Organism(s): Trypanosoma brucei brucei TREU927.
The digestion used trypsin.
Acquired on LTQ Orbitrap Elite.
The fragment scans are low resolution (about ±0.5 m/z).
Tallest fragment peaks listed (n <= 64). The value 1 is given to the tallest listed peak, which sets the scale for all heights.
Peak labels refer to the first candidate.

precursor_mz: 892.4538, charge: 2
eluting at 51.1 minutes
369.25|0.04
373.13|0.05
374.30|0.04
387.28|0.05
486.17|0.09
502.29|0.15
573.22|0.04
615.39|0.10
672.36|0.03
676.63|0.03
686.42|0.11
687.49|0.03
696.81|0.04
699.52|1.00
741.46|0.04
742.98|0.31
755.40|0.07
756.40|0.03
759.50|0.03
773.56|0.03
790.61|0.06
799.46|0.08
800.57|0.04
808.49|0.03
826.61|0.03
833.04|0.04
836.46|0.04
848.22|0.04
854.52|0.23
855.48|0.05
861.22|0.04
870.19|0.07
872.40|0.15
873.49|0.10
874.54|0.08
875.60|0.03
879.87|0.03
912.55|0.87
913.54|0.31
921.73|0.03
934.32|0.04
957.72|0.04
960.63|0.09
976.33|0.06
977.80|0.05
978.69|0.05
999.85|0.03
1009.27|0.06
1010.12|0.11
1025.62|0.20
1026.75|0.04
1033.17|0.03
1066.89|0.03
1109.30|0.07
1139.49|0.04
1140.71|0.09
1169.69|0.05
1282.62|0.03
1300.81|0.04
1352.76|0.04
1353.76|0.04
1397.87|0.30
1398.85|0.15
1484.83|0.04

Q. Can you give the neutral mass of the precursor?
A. Result 1782.893 Da; calc: (m/z − 1.00728) × 2.

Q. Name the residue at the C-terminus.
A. Arginine, i.e. R.

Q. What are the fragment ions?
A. 374.30: y3; 502.29: y4; 615.39: y5; 686.42: y6; 912.55: y8; 1025.62: y9; 1140.71: y10; 1300.81: y11; 1397.87: y12; 699.52: y12^2; 1484.83: y13; 742.98: y13^2; 799.46: y14^2; 387.28: b4; 759.50: b7; 872.40: b8; 1169.69: b11; 369.25: b4-H2O; 741.46: b7-H2O; 854.52: b8-H2O; 687.49: y6 13C; 855.48: b8-H2O 13C; 873.49: b8 13C; 913.54: y8 13C; 1026.75: y9 13C; 1398.85: y12 13C

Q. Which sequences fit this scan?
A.
1. VSLSPC(+57.02)DLPEALQQAR	almost certain, 99%

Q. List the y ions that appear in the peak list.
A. y3, y4, y5, y6, y8, y9, y10, y11, y12, y13 and y14.

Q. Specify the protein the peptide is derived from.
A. Uncharacterized protein (Tb07.27M11.140, Q57WU2), residues 132 to 147.